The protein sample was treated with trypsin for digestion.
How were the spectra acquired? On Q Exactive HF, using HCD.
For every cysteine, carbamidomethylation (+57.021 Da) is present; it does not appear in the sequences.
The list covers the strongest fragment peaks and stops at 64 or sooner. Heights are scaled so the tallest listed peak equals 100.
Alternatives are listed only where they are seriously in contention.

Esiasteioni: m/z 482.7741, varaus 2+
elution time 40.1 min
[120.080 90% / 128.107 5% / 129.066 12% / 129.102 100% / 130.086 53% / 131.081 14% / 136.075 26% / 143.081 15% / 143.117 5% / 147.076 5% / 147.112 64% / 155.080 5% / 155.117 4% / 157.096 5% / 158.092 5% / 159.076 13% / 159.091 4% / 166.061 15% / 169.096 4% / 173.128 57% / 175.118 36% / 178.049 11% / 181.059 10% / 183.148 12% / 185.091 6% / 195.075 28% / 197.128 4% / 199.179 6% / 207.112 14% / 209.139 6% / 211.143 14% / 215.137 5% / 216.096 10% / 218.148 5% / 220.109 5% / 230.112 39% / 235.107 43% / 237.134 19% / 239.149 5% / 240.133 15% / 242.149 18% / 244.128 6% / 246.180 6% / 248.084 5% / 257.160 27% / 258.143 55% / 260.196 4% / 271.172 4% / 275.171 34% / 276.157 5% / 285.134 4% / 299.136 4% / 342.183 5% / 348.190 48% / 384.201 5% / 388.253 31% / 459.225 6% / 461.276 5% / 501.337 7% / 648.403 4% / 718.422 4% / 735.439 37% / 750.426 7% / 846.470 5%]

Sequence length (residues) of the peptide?
8 residues long.

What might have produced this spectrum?
TQSFLIQK
Reliability: 0.99

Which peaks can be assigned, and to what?
120.080 (imm(F)) | 129.102 (y(1)-H2O) | 130.086 (y(1)-NH3) | 147.112 (y(1)) | 230.112 (b(2)) | 257.160 (y(2)-H2O) | 258.143 (y(2)-NH3) | 275.171 (y(2)) | 299.136 (b(3)-H2O) | 348.190 (int. SFL) | 388.253 (y(3)) | 461.276 (int. SFLI) | 501.337 (y(4)) | 648.403 (y(5)) | 735.439 (y(6)) | 846.470 (y(7)-NH3)

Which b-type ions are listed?
b2.

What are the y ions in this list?
y1, y2, y3, y4, y5 and y6.

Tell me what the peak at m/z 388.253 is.
At m/z 388.253 the ion is y(3), which denotes the last 3 residues (IQK), charge 1+.

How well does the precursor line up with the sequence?
The calculated m/z comes out at 482.7767, for an error of -5.5 ppm.